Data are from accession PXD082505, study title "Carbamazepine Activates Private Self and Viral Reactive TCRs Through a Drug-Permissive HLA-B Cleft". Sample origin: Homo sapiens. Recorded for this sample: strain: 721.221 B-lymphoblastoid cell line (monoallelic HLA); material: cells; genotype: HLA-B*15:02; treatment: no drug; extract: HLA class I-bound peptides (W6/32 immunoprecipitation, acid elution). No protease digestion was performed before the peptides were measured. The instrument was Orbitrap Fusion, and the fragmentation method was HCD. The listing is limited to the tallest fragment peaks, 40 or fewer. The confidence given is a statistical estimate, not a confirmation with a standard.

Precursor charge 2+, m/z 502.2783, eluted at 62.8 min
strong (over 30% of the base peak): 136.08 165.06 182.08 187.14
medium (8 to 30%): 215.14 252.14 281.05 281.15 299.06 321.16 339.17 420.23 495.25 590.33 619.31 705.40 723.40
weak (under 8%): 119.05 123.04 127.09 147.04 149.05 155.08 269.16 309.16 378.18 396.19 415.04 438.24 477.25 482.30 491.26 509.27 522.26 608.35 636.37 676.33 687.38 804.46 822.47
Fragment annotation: 182.08 y1; 281.15 y2; 522.26 y5; 619.31 y6; 676.33 y7; 215.14 b2; 482.30 b5; 636.37 b7; 723.40 b8; 822.47 b9; 705.40 b8-18; 804.46 b9-18; 187.14 a2; 127.09 GP-28 internal; 155.08 GP internal; 252.14 GPP internal; 309.16 GPPG internal; 339.17 PPGS internal; 438.24 PPGSV internal; 136.08 imm Y
ID: TILGPPGSVY [almost certain, 99%]
Modifications: none; Calculated mass: 1002.5386 Da; Error: +3.4 ppm; Intensity explained: 65%; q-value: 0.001; Neutral mass: 1002.542 Da; Order taken from the database: T1-I2, P6-G7